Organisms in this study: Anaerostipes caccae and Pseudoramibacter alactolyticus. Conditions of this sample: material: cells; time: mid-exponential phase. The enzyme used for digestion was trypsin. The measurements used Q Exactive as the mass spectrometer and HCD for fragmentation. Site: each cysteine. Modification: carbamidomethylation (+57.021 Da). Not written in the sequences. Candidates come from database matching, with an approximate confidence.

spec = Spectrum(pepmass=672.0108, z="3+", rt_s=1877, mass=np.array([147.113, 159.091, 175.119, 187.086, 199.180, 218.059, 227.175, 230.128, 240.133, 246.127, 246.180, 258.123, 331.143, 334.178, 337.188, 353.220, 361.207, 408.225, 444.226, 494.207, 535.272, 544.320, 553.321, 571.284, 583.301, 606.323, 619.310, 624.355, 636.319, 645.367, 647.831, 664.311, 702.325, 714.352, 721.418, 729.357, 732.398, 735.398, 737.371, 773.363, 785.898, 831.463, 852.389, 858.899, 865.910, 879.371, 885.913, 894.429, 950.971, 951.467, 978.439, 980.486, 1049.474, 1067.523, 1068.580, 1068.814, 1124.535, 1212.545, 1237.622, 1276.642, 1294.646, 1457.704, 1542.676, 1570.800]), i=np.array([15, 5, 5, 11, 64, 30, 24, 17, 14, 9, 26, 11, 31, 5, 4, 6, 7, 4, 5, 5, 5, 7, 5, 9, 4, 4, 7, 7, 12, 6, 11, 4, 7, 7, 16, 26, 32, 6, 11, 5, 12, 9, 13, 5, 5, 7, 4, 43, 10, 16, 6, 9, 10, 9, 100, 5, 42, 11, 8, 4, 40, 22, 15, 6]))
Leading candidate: ILGCIYGLGSKDTTSSDVK
Certainty: 0.99
Runners-up: none
Elemental formula: C86H144N22O31S
Monoisotopic mass: 2013.0089 Da
Bonds covered: 17 of 18
Protein match: Pyruvate:ferredoxin oxidoreductase (nifJ, E6MEU9)
Order not shown by the fragments: none
Labelled peaks: {"199.18": "a2", "894.43": "y17++", "1124.54": "y11", "1294.65": "y13", "331.14": "internal LGC", "218.06": "internal GC", "729.36": "y14++", "246.18": "y2", "227.18": "b2", "1457.70": "y14", "951.47": "y18++ M+1", "147.11": "y1", "852.39": "y8", "785.90": "y15++", "636.32": "y6", "737.37": "y7", "647.83": "y13++", "950.97": "y18++", "980.49": "y9", "1067.52": "y10", "1237.62": "y12", "361.21": "y3", "619.31": "y12++", "1570.80": "y15", "535.27": "y5", "865.91": "y16++", "334.18": "internal IYG", "444.23": "b4", "494.21": "internal GCIY", "885.91": "y17-NH3++", "1276.64": "y13-H2O"}